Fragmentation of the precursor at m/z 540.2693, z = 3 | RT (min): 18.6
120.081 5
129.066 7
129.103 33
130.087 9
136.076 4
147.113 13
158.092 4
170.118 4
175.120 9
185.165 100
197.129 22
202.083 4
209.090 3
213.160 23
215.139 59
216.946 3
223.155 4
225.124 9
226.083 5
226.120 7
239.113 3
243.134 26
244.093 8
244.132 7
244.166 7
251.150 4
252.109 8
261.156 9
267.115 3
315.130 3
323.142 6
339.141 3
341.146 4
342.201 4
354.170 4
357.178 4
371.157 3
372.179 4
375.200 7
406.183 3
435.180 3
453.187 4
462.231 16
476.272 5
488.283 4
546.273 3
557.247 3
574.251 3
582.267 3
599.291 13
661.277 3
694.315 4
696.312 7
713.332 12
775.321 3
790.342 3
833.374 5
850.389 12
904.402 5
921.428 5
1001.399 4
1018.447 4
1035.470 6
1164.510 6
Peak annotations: y1+ +K (147.113), y2+ +N (261.156), y3+ +N (375.200), y4+ +S (462.231), y5+ +H (599.291), y6+ +N (713.332), y7+ +H (850.389), y8+ +A (921.428), y9+ +N (1035.470), y10+ +E (1164.510), b2+ +VI (213.160), b3+ +E (342.201), y1-H2O+ (129.103), y1-NH3+ (130.087), y2-NH3+ (244.132), y5-NH3+ (582.267), y6-NH3+ (696.312), y7-NH3+ (833.374), y8-NH3+ (904.402), y9-NH3+ (1018.447), y10-NH3++ (574.251), a2+ (185.165), internal-SN (202.083), internal-IE-CO (215.139), internal-IE-H2O (225.124), internal-EN-H2O (226.083), internal-IE (243.134), internal-EN (244.093), internal-HN (252.109), internal-ENA (315.130), internal-NHS (339.141), internal-IEN (357.178), internal-EIE (372.179), internal-NHSN (453.187)
Ranked matches:
1. VIEIENAHNHSNNK	0.99
Explained intensity: 75%
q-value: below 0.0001
Source protein: Exported protein (PMI1739, B4EZ36)
Residues: 154-167
Neutral mass: 1617.786 Da
Residues whose order the peaks leave open: V1-I2

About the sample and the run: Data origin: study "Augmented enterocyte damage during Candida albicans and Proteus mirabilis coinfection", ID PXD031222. The study covers Candida albicans and Proteus mirabilis HI4320. The sample: strain: HI4320; medium: KBM cell culture medium; treatment: none (unconditioned medium); time: 5 h. Digestion enzyme: trypsin. The mass spectrometer used for acquisition was Q Exactive HF.